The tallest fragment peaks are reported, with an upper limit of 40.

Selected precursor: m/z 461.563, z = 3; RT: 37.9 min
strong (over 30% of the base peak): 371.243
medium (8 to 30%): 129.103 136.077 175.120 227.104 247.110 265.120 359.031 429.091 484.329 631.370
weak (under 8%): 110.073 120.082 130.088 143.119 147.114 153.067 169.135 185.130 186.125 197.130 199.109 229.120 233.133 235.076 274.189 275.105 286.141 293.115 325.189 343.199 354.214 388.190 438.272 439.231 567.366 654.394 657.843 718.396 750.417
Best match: EYLDGSSM[Oxidation]IPVR, confident
Protein match: EP300-interacting inhibitor of differentiation 2B (EID2B, Q96D98); Species: Homo sapiens; Observed mass: 1381.667 Da; Residues the ladder does not order: E1-Y2, L3-S6
Labelled peaks:
mz,ion
175.120,y1
274.189,y2
371.243,y3
186.125,y3^2
484.329,y4
631.370,y5
718.396,y6
293.115,b2
354.214,y3-17
567.366,y5-64
654.394,y6-64
275.105,b2-18
388.190,b3-18
265.120,a2
169.135,PV-28 internal
197.130,PV internal
229.120,LD internal
235.076,SM[Oxidation] internal
286.141,LDG internal
136.077,Y immonium

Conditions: Sample organism: Homo sapiens. Proteolysis was carried out with trypsin. Fragmentation method: HCD.